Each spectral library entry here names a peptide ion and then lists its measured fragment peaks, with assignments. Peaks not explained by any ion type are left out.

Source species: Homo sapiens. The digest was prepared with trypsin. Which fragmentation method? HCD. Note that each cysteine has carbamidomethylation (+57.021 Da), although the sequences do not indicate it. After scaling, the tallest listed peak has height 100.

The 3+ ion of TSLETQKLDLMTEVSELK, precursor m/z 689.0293
-----
• 101.071/12% Imm-Q
• 104.053/28% Imm-M
• 129.103/41% y1-H2O
• 130.087/14% y1-NH3
• 147.113/30% y1
• 161.092/69% a2
• 171.077/13% b2-H2O
• 173.129/27% int(SL-CO)
• 189.087/59% b2
• 201.124/22% int(SL)
• 230.114/17% int(TQ)
• 231.098/17% int(ET)
• 243.135/21% int(LE)
• 260.197/45% y2
• 284.161/40% b3-H2O
• 330.166/15% int(SLE)
• 389.239/11% y3
• 431.214/13% b4
• 476.273/39% y4
• 508.768/13% b9^2
• 575.341/46% y5
• 703.386/12% y12^2
• 704.384/43% y6
• 805.431/100% y7
• 817.936/23% y14^2
• 873.451/20% y15-H2O^2
• 882.458/22% y15^2
• 936.472/47% y8
• 938.999/23% y16^2
• 1016.527/34% b9
• 1049.558/19% y9
• 1129.612/19% b10
• 1164.583/30% y10
• 1277.667/26% y11
-----
How sure: near certain, 99%

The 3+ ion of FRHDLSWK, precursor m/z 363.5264
-----
• 120.081/31% Imm-F
• 129.102/34% y1-H2O
• 130.086/34% y1-NH3
• 147.113/35% y1
• 159.092/100% Imm-W
• 201.124/12% int(LS)
• 221.122/21% b3^2
• 246.124/23% int(SW-CO)
• 253.094/8% int(HD)
• 274.119/12% int(SW)
• 278.635/61% b4^2
• 287.150/33% b2-NH3
• 304.177/29% b2
• 316.166/8% y2-NH3
• 333.192/22% y2
• 335.177/7% b5^2
• 369.688/9% b6-H2O^2
• 378.693/6% b6^2
• 409.195/8% int(RHD)
• 420.224/33% y3
• 441.236/21% b3
• 471.252/6% y7^2
• 533.308/9% y4
• 539.237/6% b4-NH3
• 556.263/64% b4
• 669.347/10% b5
• 728.385/10% a6
• 738.368/17% b6-H2O
• 756.379/16% b6
-----
How sure: near certain, 99%